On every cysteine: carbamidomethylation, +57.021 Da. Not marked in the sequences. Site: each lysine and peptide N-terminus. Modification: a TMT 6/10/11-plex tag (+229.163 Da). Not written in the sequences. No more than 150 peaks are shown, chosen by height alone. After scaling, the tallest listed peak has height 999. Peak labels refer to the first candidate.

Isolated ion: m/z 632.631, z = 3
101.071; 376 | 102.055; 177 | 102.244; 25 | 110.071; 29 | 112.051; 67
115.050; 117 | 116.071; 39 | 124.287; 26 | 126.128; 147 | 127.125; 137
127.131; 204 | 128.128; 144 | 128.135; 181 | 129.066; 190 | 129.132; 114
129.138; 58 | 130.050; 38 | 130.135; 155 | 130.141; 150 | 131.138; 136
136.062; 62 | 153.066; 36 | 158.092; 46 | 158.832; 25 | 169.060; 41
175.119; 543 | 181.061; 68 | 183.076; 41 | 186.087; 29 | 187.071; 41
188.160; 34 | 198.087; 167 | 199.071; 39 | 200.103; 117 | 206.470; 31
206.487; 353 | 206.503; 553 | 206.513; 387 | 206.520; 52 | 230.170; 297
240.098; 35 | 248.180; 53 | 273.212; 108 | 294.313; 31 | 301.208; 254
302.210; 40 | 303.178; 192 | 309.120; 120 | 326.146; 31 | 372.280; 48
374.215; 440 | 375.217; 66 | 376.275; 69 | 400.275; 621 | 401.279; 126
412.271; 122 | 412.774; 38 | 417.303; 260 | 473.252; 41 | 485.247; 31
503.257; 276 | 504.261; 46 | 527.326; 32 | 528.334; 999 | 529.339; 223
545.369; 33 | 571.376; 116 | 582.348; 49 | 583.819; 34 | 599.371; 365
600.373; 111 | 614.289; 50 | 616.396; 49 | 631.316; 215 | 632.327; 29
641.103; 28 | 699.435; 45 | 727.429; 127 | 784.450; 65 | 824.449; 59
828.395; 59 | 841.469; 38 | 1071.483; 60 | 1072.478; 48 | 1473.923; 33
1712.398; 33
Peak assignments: y1 (175.119); y2 (303.178); y3 (374.215); y4 (503.257); b1 (301.208); b2 (400.275); b3 (528.334); b4 (599.371); b5 (727.429); b6 (784.450); b7 (841.469); y1-17 (158.092); y4-18 (485.247); y5-17 (614.289); y7-98 (828.395); y10-98 (1071.483); b4-17 (582.348); b7-17 (824.449); a1 (273.212); a2 (372.280); a4 (571.376); a5 (699.435); internal GG (115.050); internal GE-18 (169.060); internal QG (186.087); internal GE (187.071); internal QA (200.103); imm(Q) (101.071); imm(E) (102.055); tag ion (230.170); reporter (126.128); reporter (127.125); reporter (127.131); reporter (128.128); reporter (128.135); reporter (129.132); reporter (129.138); reporter (130.135); reporter (130.141); reporter (131.138); b1 isotope (302.210); y3 isotope (375.217); b2 isotope (401.279); y4 isotope (504.261); b3 isotope (529.339); b4 isotope (600.373); y10-98 isotope (1072.478)
Top candidate: AVQAQGGES[+79.9663]QQEAQR 99%
PTMs: phosphorylation on S9
Molecular formula: C70[13C]4H124N24[15N]O31P
Calculated monoisotopic mass: 1894.8737 Da
Intensity explained: 69%
Cleavages seen: 11 of 14
Species: Homo sapiens
Neutral mass: 1894.871 Da

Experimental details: The sample originates from Homo sapiens. Conditions of this sample: strain: MCF-7; material: cells; mixed conditions: estrogen; estrogen plus rapamycin. The experiment used Q Exactive as its mass spectrometer.